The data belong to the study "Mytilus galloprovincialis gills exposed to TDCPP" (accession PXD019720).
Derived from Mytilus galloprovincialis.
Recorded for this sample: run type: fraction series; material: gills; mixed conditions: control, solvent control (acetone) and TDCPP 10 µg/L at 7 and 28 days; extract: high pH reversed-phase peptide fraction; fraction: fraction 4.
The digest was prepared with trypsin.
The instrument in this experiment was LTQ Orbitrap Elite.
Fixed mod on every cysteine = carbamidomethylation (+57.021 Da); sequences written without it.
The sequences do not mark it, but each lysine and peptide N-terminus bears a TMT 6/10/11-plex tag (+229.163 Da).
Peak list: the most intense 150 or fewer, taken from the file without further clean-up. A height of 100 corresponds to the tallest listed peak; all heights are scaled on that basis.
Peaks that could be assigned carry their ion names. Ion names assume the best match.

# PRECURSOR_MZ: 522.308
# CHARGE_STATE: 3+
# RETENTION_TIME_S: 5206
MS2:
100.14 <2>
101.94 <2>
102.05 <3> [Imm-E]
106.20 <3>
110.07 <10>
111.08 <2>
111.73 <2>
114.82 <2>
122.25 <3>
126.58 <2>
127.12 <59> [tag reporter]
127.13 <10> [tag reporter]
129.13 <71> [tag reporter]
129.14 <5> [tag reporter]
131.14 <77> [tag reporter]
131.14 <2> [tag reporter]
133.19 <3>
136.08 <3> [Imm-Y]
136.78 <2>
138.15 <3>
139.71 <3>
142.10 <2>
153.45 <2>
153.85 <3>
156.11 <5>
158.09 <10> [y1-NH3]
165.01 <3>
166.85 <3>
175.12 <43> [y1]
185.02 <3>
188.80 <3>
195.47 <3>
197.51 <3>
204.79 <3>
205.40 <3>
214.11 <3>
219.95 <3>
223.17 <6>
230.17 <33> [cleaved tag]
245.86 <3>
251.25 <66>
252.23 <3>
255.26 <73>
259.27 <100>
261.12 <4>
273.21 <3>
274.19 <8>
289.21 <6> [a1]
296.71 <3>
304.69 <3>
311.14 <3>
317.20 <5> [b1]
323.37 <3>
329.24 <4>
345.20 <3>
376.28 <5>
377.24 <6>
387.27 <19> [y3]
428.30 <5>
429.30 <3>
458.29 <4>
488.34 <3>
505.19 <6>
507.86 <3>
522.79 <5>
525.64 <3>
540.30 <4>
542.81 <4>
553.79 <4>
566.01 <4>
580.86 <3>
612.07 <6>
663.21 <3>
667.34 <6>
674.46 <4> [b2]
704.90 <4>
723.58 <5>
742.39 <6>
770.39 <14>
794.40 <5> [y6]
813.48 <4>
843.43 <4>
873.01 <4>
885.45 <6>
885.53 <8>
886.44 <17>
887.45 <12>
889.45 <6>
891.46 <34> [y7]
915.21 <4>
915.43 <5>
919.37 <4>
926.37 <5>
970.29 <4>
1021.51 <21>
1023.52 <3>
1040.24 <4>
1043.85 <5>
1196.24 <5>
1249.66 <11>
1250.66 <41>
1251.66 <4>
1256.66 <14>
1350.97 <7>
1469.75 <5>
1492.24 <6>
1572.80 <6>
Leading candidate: SKPYEDVLR
Posterior probability: 0.95
Modified residues: only the fixed ones
Matched intensity: 36%
Backbone bonds with an ion: 5 of 8
From protein: Transgelin (MGAL_10B015749, A0A8B6CXE7)
Location: 28-36
Taxon: Mytilus galloprovincialis
Observed mass: 1563.902 Da
Residues whose order the peaks leave open: Y4-D6, V7-L8